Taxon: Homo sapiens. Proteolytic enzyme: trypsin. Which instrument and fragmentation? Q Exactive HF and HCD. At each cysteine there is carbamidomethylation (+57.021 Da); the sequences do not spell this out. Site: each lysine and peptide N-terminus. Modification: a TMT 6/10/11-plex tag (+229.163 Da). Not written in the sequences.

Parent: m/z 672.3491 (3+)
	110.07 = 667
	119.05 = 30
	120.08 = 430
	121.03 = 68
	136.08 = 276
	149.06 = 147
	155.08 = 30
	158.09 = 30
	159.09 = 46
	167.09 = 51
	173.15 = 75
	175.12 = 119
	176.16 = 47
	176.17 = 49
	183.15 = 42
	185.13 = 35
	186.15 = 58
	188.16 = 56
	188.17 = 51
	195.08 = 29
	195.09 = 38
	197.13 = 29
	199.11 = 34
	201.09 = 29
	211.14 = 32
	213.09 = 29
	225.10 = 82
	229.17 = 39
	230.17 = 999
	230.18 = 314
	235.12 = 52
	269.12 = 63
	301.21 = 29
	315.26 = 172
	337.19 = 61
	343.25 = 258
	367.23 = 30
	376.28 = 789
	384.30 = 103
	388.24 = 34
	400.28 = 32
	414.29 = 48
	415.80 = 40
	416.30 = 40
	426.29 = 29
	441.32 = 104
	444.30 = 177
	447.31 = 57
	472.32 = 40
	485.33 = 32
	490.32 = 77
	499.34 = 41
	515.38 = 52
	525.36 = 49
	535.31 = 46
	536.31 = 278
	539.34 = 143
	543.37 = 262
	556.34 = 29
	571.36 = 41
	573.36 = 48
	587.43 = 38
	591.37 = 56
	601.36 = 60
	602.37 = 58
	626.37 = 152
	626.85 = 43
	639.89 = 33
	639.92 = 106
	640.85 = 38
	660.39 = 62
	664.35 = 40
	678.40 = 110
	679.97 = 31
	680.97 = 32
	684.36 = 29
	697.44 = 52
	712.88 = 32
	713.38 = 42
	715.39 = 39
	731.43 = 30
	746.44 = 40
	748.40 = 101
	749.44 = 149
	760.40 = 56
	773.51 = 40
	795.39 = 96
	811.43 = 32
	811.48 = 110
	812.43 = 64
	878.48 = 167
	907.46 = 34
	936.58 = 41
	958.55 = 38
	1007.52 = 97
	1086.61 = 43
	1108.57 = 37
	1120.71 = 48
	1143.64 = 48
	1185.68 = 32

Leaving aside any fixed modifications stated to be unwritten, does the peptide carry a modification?
None.

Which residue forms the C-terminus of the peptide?
K, that is, lysine.

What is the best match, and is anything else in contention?
LFTSAEETFSHCK, secure, 99%

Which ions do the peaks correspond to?
- H immonium, 110.07
- F immonium, 120.08
- tag ion, 230.17
- a1+, 315.26
- y3++, 337.19
- b1+, 343.25
- y1+, 376.28
- b2-H2O+, 472.32
- b2+, 490.32
- y2+, 536.31
- b3-H2O+, 573.36
- b3+, 591.37
- b4-H2O+, 660.39
- b4+, 678.40
- b5-H2O+, 731.43
- b5+, 749.44
- y4+, 760.40
- b6+, 878.48
- y5+, 907.46
- b7+, 1007.52
- b8+, 1108.57

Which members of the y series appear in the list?
y1, y2, y3, y4 and y5.